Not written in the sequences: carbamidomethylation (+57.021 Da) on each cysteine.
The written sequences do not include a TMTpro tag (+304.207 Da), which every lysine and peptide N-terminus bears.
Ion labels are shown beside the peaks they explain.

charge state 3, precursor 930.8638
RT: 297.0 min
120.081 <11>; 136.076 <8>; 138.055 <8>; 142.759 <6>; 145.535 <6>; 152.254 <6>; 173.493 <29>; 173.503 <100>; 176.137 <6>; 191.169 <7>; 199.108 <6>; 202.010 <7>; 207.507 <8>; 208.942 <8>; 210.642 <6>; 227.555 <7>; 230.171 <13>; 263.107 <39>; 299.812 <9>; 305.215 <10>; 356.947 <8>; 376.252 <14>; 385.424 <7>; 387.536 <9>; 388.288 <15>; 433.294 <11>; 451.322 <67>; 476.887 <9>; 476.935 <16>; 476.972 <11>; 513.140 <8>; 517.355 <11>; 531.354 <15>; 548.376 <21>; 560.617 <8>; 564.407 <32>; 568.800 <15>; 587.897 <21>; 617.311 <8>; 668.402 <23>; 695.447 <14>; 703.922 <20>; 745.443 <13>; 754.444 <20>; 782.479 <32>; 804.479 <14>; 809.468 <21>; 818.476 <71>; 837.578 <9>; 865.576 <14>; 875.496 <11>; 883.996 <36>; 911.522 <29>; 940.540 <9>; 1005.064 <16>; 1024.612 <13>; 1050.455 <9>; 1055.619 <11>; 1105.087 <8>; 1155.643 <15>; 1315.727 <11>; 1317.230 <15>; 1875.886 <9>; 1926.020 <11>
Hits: no peptide assigned
Neutral mass: 2789.570 Da

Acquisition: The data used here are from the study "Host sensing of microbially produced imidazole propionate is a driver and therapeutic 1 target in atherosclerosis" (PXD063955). The sample comes from Mus musculus. The protein sample was treated with trypsin for digestion. Acquired on Orbitrap Fusion with HCD.